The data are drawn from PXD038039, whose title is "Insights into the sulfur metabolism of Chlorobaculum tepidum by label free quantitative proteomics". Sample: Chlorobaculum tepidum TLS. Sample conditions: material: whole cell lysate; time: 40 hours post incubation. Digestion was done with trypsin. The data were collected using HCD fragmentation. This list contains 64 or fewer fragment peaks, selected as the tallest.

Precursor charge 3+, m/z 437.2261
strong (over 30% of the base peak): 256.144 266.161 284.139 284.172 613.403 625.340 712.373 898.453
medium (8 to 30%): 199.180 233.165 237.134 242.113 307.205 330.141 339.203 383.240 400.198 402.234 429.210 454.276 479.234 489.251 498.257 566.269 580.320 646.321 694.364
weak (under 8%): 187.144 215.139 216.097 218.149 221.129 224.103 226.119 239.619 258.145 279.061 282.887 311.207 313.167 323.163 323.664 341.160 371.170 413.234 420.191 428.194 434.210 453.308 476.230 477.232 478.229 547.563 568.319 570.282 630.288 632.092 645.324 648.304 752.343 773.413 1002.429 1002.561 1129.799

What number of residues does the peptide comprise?
The peptide is 13 residues long.

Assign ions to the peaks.
284.17  y2
383.24  y3
454.28  y4
568.32  y5
625.34  y6
712.37  y7
898.45  y8
498.26  y9^2
570.28  y11^2
258.15  b3
266.16  y2-18
694.36  y7-18
489.25  y9-18^2
224.10  internal-SGP-18
242.11  internal-SGP
330.14  internal-SGNA
341.16  internal-GPW
371.17  internal-PWS
428.19  internal-SGPW

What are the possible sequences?
* AVSGPWSGNAVHK (confidence 99%)

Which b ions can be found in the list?
b3.

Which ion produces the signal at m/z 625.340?
It is y6 at m/z 625.340: the last 6 residues (GNAVHK), charge 1+.